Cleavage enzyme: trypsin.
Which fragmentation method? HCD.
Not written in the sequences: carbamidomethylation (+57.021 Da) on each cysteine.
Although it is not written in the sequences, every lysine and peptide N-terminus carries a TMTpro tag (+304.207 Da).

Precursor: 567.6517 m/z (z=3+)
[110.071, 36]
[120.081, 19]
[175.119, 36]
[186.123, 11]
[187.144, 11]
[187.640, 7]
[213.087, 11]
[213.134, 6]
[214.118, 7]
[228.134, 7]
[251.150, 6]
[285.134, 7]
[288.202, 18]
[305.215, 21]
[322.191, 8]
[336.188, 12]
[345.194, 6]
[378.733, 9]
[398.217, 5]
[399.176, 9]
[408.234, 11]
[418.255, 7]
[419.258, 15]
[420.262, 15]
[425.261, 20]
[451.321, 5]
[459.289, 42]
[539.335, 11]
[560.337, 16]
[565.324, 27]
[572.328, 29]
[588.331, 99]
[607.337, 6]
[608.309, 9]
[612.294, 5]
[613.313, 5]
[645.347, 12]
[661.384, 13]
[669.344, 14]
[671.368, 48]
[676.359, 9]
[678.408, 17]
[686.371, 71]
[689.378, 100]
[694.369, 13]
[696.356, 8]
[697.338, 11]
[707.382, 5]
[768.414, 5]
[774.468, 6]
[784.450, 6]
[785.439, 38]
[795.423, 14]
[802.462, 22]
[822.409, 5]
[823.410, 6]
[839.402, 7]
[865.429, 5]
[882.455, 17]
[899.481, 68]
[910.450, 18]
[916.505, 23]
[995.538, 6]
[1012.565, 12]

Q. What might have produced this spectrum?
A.
#1 PGETLNVNFHLR, secure

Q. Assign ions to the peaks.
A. 110.071: imm H; 120.081: imm F; 175.119: y1; 186.123: internal NV-CO; 213.134: y3++; 214.118: internal NV; 228.134: internal LN; 251.150: internal HL; 285.134: internal FH; 288.202: y2; 305.215: tag ion; 398.217: internal FHL; 399.176: internal NFH; 408.234: y3-NH3; 425.261: y3; 459.289: b2; 560.337: a3; 572.328: y4; 588.331: b3; 613.313: y10-NH3++; 661.384: a4; 669.344: y5-NH3; 671.368: b4-H2O; 686.371: y5; 689.378: b4; 768.414: y6-NH3; 774.468: a5; 784.450: b5-H2O; 785.439: y6; 802.462: b5; 882.455: y7-NH3; 899.481: y7; 916.505: b6; 995.538: y8-NH3; 1012.565: y8

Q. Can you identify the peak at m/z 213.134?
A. Assignment for m/z 213.134: y3++, i.e. the last 3 residues (HLR), charge 2+.

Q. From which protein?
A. Complement C3 (C3, Q2UVX4, Bos taurus), residues 465 to 476.

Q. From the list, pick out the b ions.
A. b2, b3, b4, b5 and b6.